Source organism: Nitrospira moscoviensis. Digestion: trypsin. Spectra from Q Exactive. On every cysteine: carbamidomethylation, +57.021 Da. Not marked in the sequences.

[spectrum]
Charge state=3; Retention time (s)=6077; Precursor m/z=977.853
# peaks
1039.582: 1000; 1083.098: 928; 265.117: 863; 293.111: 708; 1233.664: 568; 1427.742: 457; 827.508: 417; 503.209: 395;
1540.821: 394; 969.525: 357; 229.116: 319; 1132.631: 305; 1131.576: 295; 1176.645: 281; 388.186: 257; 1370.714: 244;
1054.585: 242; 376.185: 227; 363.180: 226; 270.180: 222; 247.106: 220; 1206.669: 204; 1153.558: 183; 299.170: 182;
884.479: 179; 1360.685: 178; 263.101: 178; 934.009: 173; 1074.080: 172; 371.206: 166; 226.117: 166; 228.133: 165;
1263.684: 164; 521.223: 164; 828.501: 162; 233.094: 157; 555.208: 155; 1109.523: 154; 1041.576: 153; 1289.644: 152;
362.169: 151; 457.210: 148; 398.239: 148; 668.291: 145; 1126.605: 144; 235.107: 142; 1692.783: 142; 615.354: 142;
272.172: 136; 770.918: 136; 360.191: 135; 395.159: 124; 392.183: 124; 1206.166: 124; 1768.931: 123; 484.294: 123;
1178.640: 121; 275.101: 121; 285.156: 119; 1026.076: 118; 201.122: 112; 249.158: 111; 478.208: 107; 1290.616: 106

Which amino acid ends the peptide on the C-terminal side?
Arginine, R.

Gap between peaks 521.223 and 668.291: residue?
The spacing of 147.068 matches phenylalanine (F), whose residue mass is 147.068.

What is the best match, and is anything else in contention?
{"EYIDFVGGIAVNILGHGHPDLVQAIQR": "99%"}

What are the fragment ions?
1039.582 [y9], 1083.098 [y21^2], 265.117 [a2], 293.111 [b2], 1233.664 [y11], 1427.742 [y13], 827.508 [y7], 503.209 [b4-H2O], 1540.821 [y14], 969.525 [y18^2], 229.116 [int ID], 1132.631 [y22^2], 1176.645 [y10], 388.186 [b3-H2O], 1370.714 [y12], 1054.585 [y20^2], 376.185 [int IDF], 1206.669 [y23^2 M+1], 299.170 [int VQA], 884.479 [y16^2], 263.101 [int DF], 934.009 [y17^2], 1074.080 [y21-H2O^2], 228.133 [int NI], 1263.684 [y24^2], 521.223 [b4], 362.169 [int DFV], 398.239 [int IAVN], 668.291 [b5], 235.107 [int DF-CO], 615.354 [y5], 770.918 [y14^2], 1206.166 [y23^2], 275.101 [b2-H2O], 285.156 [int AVN], 1026.076 [y19^2], 201.122 [int ID-CO]

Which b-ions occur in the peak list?
b2, b4 and b5.

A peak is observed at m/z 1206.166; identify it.
mz=1206.166; ion=y23^2; description=the last 23 residues (FVGGIAVNILGHGHPDLVQAIQR), charge 2+